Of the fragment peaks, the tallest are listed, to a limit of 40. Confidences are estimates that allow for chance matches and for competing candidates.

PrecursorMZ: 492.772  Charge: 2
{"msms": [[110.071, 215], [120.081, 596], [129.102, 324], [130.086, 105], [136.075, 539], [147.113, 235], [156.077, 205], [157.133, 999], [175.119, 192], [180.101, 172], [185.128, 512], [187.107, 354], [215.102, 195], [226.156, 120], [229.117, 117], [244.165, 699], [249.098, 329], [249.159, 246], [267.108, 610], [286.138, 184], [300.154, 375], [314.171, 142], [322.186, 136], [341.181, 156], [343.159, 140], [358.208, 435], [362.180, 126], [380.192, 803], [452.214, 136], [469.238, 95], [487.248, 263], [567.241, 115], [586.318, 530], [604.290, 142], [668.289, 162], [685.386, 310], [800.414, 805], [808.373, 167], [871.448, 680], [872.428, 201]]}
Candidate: IADVVENPK
Assignment confidence: 0.99
Modified residues: none
Chemical formula: C43H73N11O15
Calculated mass: 983.5288 Da
Matched intensity: 60%
Cleavages seen: 8 of 8
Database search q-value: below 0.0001
Peaks accounted for: 147.113 y1, 244.165 y2, 358.208 y3, 487.248 y4, 586.318 y5, 685.386 y6, 800.414 y7, 871.448 y8, 185.128 b2, 300.154 b3, 129.102 y1-H2O, 130.086 y1-NH3, 226.156 y2-H2O, 341.181 y3-NH3, 469.238 y4-H2O, 157.133 a2, 187.107 internal DV-CO, 215.102 internal DV, 229.117 internal VE, 286.138 internal ADV, 314.171 internal DVV, 343.159 internal VEN

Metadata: Digestion was done with trypsin. How were the spectra acquired? On Q Exactive, using HCD.